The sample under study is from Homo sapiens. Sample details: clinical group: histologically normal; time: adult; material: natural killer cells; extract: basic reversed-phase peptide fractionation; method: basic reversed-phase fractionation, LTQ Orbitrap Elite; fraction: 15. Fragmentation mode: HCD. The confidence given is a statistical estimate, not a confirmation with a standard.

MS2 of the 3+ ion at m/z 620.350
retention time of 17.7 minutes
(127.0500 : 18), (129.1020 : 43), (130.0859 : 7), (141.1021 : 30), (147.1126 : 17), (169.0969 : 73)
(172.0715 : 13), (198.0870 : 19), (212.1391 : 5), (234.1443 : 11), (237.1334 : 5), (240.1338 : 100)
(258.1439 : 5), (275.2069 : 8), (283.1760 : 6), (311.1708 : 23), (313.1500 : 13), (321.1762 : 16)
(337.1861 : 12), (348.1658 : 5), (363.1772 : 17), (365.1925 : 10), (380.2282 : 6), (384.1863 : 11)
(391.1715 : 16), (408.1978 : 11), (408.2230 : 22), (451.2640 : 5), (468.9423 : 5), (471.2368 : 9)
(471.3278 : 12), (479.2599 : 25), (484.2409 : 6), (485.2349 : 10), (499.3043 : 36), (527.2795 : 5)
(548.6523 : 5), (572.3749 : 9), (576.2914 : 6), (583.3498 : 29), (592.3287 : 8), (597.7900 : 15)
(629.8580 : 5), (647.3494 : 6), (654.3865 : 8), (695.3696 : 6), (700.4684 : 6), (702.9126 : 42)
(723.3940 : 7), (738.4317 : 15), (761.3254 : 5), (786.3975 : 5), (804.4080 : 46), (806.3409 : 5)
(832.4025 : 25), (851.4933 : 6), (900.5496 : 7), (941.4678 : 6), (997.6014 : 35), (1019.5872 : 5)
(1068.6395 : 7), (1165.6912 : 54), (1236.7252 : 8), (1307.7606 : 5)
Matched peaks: y1-18 (129.1020); y1-17 (130.0859); y1 (147.1126); b2-18 (198.0870); internal APA (240.1338); y2 (275.2069); internal APAA (311.1708); b3 (313.1500); internal PAAP (337.1861); b4 (384.1863); internal PAAPA (408.2230); y4 (471.3278); internal PAAPAA (479.2599); y9^2 (499.3043); internal PAEKT (527.2795); y17^3 (548.6523); y5 (572.3749); y11^2 (583.3498); y13^2 (654.3865); y6 (700.4684); y14^2 (702.9126); y15^2 (738.4317); y8 (900.5496); y9 (997.6014); y10 (1068.6395); y11 (1165.6912); y12 (1236.7252); y13 (1307.7606)
Peptide call: (carb)-TAPAAPAAPAPAEKTPVKK
Confidence in the match: 0.99
Modifications: carbamylation on the N-terminus
Molecular formula: C83H139N23O25
Theoretical neutral mass: 1858.0312 Da
Bond coverage: 15 of 18
Protein match: Histone H1.4 (H1-4, P10412)
Position in protein: 4-22
Protein's organism: Homo sapiens
Order not fixed by the main ion series: T1-A2, A12-E13, P16-V17